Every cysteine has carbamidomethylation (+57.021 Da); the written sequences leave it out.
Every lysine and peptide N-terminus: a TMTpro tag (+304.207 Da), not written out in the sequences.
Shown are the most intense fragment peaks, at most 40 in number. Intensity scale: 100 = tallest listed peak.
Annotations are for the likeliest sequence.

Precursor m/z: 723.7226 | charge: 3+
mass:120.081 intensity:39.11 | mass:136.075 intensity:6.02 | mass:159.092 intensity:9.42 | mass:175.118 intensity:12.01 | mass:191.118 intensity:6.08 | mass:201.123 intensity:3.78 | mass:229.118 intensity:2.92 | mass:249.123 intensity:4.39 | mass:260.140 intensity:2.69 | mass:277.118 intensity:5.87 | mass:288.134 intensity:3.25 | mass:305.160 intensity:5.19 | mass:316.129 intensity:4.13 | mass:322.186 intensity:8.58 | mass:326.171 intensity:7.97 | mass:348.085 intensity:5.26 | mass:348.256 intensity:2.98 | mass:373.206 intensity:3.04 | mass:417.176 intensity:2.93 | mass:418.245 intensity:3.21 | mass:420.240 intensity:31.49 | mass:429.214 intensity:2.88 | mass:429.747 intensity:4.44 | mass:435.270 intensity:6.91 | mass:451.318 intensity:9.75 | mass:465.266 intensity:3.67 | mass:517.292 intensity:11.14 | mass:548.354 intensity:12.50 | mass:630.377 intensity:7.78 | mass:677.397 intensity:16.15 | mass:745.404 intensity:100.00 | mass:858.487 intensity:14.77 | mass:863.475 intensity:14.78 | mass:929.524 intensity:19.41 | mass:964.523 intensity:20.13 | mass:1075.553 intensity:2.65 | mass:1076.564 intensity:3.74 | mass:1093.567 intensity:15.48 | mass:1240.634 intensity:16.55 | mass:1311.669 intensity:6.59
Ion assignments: 175.118 = y1; 322.186 = y2; 435.270 = y3; 548.354 = y4; 677.397 = y5; 863.475 = y6; 964.523 = y7; 1093.567 = y8; 1240.634 = y9; 1311.669 = y10; 420.240 = b1; 517.292 = b2; 630.377 = b3; 745.404 = b4; 858.487 = b5; 929.524 = b6; 305.160 = y2-NH3; 418.245 = y3-NH3; 1075.553 = y8-H2O; 201.123 = int(LD-CO); 229.118 = int(LD); 249.123 = int(FE-CO); 260.140 = int(TW-CO); 277.118 = int(FE); 288.134 = int(TW); 316.129 = int(WE); 326.171 = int(PLD); 417.176 = int(ETW); 429.214 = int(WEI); 120.081 = Imm-F; 159.092 = Imm-W
ID: DPLDIAFETWEIIFR
ID confidence: 99%
Other contenders: none in contention
PTMs: only the fixed ones; Calculated mass: 2168.1478 Da; Explained intensity: 90%; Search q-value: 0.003; Neutral mass: 2168.146 Da; Cleavage: one end was not made by the enzyme; Stretches of unproven order: none

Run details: Organism of origin: Homo sapiens. The protease used was trypsin. Recorded with HCD fragmentation (instrument: Orbitrap Exploris 480).